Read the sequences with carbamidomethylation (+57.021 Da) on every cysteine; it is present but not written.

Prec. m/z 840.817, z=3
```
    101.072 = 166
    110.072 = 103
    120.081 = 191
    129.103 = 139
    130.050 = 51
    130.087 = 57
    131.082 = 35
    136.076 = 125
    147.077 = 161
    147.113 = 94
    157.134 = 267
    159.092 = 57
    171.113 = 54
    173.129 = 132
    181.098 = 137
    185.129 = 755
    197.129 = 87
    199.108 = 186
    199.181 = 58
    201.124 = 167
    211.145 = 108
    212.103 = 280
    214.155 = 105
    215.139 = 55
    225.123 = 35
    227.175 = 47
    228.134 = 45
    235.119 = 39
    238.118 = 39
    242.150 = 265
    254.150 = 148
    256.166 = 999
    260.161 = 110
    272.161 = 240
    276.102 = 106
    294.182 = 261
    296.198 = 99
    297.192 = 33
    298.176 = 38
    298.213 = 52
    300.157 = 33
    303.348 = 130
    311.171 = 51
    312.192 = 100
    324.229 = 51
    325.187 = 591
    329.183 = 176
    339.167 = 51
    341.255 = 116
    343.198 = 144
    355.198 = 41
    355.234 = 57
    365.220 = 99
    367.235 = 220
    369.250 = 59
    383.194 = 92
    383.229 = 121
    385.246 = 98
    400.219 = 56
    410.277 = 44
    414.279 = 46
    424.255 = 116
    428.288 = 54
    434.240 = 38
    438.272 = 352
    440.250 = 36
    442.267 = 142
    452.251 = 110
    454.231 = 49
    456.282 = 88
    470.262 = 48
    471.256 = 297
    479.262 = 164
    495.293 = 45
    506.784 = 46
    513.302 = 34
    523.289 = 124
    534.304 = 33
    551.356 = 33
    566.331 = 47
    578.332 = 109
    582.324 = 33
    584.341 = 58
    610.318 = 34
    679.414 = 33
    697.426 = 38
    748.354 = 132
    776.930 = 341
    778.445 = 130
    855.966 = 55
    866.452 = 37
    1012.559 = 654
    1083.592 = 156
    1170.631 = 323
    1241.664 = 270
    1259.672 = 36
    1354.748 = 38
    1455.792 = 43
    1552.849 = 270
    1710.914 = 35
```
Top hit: IAALSLQLGTPTLASAPHSIVNAFK
Estimated confidence: 0.90
Mods: none
Molecular formula: C115H190N30O33
Calculated mass: 2519.4112 Da
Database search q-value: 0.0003
Fragment matches: 101.072 -> Q immonium; 110.072 -> H immonium; 120.081 -> F immonium; 129.103 -> y1-H2O; 130.087 -> y1-NH3; 147.113 -> y1; 157.134 -> a2; 171.113 -> internal LG; 173.129 -> internal LS-CO; 181.098 -> internal TP-H2O; 185.129 -> b2; 197.129 -> internal TL-H2O; 199.108 -> internal TP; 201.124 -> internal LS; 214.155 -> internal LQ-CO; 215.139 -> internal TL; 235.119 -> internal PH; 242.150 -> internal LQ; 254.150 -> internal ALS-H2O; 256.166 -> b3; 272.161 -> internal ALS; 294.182 -> y2; 300.157 -> internal TPT; 311.171 -> internal SLQ-H2O; 312.192 -> internal PTL; 329.183 -> internal SLQ; 341.255 -> a4; 343.198 -> internal AALS; 355.234 -> internal LQL; 365.220 -> y3; 369.250 -> b4; 383.229 -> internal PTLA; 385.246 -> internal ALSL; 400.219 -> internal QLGT; 428.288 -> a5; 438.272 -> b5-H2O; 442.267 -> internal LSLQ; 456.282 -> b5; 470.262 -> internal PTLAS; 479.262 -> y4; 506.784 -> y9++; 534.304 -> internal PHSIV; 551.356 -> b6-H2O; 578.332 -> y5; 679.414 -> b7-H2O; 697.426 -> b7; 776.930 -> y15++; 778.445 -> y7; 855.966 -> y17++; 1012.559 -> y9; 1083.592 -> y10; 1170.631 -> y11; 1241.664 -> y12; 1354.748 -> y13; 1455.792 -> y14; 1552.849 -> y15; 1710.914 -> y17

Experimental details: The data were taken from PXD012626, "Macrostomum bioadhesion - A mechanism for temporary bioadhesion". Species: Macrostomum lignano. The sample: strain: DV1; material: tail tissue; extract: deglycosylated. Protease for the digest: trypsin. The peptide ions were fragmented by HCD; the mass spectrometer was Q Exactive.